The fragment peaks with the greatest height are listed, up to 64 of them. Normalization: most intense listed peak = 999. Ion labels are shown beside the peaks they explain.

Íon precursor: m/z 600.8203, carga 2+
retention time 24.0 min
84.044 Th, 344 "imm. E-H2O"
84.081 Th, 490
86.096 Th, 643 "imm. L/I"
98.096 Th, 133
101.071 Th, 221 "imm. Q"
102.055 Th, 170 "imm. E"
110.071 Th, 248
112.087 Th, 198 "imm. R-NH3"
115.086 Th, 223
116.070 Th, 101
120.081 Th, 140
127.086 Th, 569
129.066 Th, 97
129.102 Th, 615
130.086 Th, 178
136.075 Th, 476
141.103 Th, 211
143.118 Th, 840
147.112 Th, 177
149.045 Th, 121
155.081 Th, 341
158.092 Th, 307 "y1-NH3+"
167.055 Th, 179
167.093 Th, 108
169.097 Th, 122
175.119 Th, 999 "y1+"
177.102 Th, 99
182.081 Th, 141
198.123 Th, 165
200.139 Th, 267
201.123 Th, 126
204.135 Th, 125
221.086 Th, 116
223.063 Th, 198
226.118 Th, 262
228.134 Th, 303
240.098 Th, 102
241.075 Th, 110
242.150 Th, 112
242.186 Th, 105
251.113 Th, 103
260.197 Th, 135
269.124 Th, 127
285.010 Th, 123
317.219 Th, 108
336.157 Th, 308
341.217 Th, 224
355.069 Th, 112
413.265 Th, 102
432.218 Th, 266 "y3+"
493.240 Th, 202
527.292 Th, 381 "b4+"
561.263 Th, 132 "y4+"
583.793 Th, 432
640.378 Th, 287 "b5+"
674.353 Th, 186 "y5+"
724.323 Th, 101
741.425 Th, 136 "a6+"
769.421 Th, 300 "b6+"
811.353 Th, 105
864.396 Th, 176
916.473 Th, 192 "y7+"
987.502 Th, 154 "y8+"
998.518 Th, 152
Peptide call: (+57.02)-RALELEQER (prob. 0.85); another sequence or form (prob. 0.15)
PTMs: carbamidomethylation on the N-terminus
Molecular formula: C49H85N17O18
Mass error: +0.2 ppm
Neutral mass: 1199.626 Da
Residues the ladder does not order: L3-E4, Q7-E8

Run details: Sample details: genotype: wild type. Digestion of the proteins employed trypsin. The fragments were produced by HCD.